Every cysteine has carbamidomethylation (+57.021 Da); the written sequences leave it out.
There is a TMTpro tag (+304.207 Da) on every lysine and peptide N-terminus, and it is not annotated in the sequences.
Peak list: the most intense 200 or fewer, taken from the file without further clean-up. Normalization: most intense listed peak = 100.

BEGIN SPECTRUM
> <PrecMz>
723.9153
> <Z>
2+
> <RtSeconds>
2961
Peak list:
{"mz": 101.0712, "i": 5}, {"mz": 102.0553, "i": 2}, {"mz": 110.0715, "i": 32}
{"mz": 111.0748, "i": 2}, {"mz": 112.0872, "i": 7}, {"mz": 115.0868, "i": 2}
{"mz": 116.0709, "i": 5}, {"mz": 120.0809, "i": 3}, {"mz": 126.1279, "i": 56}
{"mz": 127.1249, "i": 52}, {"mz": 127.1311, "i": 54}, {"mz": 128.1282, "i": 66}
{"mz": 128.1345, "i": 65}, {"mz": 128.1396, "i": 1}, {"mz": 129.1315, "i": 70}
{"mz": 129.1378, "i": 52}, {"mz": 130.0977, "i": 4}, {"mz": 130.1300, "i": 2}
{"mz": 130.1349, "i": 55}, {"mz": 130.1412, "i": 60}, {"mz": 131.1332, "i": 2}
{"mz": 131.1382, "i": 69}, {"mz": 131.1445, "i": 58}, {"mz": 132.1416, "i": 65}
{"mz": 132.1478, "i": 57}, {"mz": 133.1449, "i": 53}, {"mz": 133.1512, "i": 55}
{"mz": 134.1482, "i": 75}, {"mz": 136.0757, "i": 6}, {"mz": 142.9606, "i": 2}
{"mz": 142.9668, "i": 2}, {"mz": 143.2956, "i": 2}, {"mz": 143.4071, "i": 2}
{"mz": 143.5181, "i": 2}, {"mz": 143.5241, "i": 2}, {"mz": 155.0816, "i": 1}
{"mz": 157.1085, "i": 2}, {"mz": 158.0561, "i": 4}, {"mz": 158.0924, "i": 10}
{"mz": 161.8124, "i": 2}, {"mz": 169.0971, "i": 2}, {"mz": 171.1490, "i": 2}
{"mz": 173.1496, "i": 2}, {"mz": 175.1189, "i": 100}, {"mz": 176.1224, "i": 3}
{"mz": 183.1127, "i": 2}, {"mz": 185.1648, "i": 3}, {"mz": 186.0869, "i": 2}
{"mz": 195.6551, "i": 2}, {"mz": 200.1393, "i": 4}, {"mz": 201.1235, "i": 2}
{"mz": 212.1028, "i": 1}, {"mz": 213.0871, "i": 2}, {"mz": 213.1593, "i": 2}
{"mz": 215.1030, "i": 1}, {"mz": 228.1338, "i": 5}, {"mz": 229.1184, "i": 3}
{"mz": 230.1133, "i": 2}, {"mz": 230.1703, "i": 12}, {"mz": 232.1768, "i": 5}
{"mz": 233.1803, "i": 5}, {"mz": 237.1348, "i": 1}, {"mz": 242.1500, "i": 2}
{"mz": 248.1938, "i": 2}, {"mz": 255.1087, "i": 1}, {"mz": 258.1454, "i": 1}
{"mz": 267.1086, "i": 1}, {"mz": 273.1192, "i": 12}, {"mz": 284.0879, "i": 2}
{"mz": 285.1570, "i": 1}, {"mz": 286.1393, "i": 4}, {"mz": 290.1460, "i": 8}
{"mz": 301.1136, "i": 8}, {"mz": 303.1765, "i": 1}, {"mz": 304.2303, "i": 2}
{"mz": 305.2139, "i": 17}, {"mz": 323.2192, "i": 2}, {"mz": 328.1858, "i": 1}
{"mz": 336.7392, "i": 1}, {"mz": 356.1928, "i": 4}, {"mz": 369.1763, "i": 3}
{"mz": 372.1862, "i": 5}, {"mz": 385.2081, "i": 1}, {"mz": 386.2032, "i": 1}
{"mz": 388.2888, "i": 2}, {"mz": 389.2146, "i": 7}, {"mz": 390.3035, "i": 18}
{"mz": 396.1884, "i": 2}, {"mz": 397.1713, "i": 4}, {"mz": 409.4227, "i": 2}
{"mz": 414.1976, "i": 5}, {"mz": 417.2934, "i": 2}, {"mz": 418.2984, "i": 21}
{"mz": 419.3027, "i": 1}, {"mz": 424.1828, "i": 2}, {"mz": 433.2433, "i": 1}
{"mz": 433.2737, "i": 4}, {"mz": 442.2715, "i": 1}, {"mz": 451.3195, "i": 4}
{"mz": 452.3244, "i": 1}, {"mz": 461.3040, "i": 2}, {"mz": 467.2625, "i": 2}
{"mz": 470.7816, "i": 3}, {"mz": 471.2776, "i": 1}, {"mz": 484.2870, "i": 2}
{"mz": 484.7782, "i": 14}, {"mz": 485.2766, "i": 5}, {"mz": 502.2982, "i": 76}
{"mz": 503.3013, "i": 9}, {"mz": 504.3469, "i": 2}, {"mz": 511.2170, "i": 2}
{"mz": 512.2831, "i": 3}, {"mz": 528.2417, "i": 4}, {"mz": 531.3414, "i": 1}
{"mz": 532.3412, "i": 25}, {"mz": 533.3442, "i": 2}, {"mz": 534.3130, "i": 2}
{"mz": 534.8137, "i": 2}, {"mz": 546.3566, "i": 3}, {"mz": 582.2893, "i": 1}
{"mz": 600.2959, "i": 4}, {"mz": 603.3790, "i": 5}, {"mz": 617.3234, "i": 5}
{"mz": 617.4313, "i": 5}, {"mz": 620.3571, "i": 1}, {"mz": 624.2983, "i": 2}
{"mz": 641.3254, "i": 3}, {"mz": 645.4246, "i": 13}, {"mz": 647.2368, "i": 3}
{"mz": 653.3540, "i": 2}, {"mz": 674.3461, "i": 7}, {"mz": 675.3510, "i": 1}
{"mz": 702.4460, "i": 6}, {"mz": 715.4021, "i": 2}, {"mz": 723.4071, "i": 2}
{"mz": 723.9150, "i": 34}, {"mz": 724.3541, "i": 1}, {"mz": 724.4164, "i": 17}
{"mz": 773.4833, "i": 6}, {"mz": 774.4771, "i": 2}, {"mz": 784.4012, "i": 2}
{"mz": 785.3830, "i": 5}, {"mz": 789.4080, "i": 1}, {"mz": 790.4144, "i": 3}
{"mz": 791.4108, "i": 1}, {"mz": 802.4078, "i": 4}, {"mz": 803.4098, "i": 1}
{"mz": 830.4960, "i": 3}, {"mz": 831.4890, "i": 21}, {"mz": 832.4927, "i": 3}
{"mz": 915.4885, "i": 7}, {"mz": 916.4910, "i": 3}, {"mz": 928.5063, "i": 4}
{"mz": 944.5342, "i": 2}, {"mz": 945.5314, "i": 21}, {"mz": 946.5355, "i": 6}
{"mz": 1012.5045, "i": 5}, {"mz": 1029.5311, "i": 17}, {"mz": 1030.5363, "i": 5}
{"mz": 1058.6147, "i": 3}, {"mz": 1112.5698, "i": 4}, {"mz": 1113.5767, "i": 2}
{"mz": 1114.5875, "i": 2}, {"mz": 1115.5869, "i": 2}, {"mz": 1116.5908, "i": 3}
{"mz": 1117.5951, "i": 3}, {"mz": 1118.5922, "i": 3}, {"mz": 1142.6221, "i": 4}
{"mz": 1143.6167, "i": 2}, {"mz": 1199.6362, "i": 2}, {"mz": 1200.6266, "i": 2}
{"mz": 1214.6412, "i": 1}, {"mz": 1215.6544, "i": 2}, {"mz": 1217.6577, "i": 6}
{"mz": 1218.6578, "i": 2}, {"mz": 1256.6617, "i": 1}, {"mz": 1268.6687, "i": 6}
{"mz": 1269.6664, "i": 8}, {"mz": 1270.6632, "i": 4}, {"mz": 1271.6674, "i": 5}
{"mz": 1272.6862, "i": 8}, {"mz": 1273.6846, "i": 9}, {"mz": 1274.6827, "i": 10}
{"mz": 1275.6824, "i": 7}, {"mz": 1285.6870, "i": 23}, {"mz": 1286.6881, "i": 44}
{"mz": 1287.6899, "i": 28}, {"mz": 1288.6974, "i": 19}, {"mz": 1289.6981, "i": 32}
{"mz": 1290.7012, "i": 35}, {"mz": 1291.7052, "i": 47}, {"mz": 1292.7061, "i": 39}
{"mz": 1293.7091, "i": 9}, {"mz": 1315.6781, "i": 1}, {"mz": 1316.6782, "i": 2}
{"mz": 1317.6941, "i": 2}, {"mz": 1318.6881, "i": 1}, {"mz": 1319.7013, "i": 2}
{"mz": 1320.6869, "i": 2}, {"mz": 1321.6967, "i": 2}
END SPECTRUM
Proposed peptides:
1. INLQGDIVDR - 0.99
Mods: only the fixed ones
Molecular formula: C56[13C]7H108N16[15N]2O20
Mass error: -0.2 ppm
Explained intensity: 70%
Peaks accounted for: Imm-Q 101.07, Imm-R-NH3 112.09, reporter ion 126.13, reporter ion 127.12, reporter ion 127.13, reporter ion 128.13, reporter ion 128.13, reporter ion 128.14, reporter ion 129.13, reporter ion 129.14, reporter ion 130.13, reporter ion 130.13, reporter ion 130.14, reporter ion 131.13, reporter ion 131.14, reporter ion 131.14, reporter ion 132.14, reporter ion 132.15, reporter ion 133.14, reporter ion 133.15, reporter ion 134.15, y1-H2O 157.11, y1-NH3 158.09, y1 175.12, y1 isotope 176.12, internal IV-CO 185.16, internal QG 186.09, internal NL-CO 200.14, internal DI-CO 201.12, internal IV 213.16, internal VD 215.10, internal NL 228.13, internal DI 229.12, internal LQ 242.15, y2-NH3 273.12, internal GDI 286.14, y2 290.15, internal QGD 301.11, intact tag 305.21, internal DIV 328.19, internal NLQ 356.19, y3-NH3 372.19, internal GDIV 385.21, y3 389.21, a1 390.30, internal LQGD 414.20, b1 418.30, b1 isotope 419.30, y4-H2O 484.29, y4 502.30, y4 isotope 503.30, a2 504.35, b2 532.34, b2 isotope 533.34, y5-NH3 600.30, y5 617.32, a3 617.43, b3 645.42, y6 674.35, y6 isotope 675.35, precursor-NH3 2+ 715.40, precursor 2+ 723.92, precursor 2+ isotope 724.42, b4 773.48, y7-H2O 784.40, y7-NH3 785.38, y7 802.41, y7 isotope 803.41, y8 915.49, y8 isotope 916.49, b6-NH3 928.51, b6 945.53, b6 isotope 946.54, y9-NH3 1012.50, y9 1029.53, y9 isotope 1030.54, b7 1058.61

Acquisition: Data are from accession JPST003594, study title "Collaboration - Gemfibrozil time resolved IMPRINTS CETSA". Sample from Homo sapiens. Sample details: strain: PC3; fraction: 8. The protein sample was treated with trypsin for digestion. Recorded with HCD fragmentation (instrument: Q Exactive).